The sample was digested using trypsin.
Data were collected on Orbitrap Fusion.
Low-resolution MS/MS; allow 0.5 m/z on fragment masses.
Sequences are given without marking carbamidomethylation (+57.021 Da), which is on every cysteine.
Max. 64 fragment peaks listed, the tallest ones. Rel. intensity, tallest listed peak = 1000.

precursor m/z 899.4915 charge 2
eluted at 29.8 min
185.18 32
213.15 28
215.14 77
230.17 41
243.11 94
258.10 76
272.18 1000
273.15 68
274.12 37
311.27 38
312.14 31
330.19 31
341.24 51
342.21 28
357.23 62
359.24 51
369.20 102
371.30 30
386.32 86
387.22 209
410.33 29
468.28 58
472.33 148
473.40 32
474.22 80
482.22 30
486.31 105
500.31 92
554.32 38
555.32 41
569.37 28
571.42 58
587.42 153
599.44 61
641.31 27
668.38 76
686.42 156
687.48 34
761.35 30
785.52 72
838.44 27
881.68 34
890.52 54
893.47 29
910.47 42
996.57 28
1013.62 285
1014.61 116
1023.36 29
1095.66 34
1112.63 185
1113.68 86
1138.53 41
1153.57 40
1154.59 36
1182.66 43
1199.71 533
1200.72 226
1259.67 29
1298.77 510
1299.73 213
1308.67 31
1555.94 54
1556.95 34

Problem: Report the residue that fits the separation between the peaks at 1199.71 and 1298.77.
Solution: Between the peaks lies a gap of 99.06, matching valine (V), for which the residue mass is 99.07.

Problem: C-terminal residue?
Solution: It is arginine (R).

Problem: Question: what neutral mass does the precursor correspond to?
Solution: 1796.968 Da, i.e. (m/z − 1.00728) × 2.

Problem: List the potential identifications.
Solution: IESGIVSVNNVVISDPR (confidence 95%)

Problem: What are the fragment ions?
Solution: y2 (272.18); y11 (1199.71); y12 (1298.77); y9 (1013.62); y11 13C (1200.72); y12 13C (1299.73); y3 or b4 (387.22); y10 or b11 (1112.63); b7 or y6 (686.42); y5 (587.42); a5 (472.33); y9 13C (1014.61); b4-H2O or y3-H2O (369.20); b2 (243.11); b5 (500.31); y4 (474.22); a2 (215.14); b6 (599.44); a6 (571.42); parent-H2O 2+ (890.52); y15 (1555.94); a4 (359.24); y11-NH3 (1182.66); y15 13C (1556.95); b3 (330.19); b5-H2O (482.22); y5-H2O (569.37)

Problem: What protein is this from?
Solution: Aldehyde dehydrogenase (Nmar_1608, A9A626), residues 385 to 401.

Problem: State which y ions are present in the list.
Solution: y2, y4, y5, y9, y11, y12 and y15.